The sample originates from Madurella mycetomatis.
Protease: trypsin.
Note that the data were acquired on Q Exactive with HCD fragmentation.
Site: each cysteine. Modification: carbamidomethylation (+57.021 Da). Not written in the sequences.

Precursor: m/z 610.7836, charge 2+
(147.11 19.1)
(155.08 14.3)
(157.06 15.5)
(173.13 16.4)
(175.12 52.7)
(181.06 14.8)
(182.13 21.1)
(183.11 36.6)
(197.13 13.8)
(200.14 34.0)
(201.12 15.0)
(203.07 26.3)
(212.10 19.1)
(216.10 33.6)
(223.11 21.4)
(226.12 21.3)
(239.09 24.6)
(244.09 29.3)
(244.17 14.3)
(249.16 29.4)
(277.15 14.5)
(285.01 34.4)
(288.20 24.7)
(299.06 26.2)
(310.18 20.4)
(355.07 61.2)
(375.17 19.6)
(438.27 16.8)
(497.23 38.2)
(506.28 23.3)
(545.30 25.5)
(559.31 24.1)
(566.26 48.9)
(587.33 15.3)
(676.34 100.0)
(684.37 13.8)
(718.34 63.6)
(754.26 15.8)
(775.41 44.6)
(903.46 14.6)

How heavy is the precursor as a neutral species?
1219.553 Da. Working: subtract the proton mass 1.00728 from the m/z, then multiply by 2.

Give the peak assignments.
{"y1 +R": 175.12, "y2 +L": 288.20, "y4 +QE": 545.30, "y5 +M": 676.34, "y6 +V": 775.41, "y7 +Q": 903.46, "b2 +SD": 203.07}

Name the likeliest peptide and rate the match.
  SDDQVMQELR, 99%

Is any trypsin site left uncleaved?
Missed sites: 0.

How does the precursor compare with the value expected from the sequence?
The calculated m/z comes out at 610.7824, for an error of +1.9 ppm.

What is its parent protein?
V-type proton ATPase subunit E (MMYC01_210059, A0A175VQJ7), residues 8 to 17.

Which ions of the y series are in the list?
y1, y2, y4, y5, y6 and y7.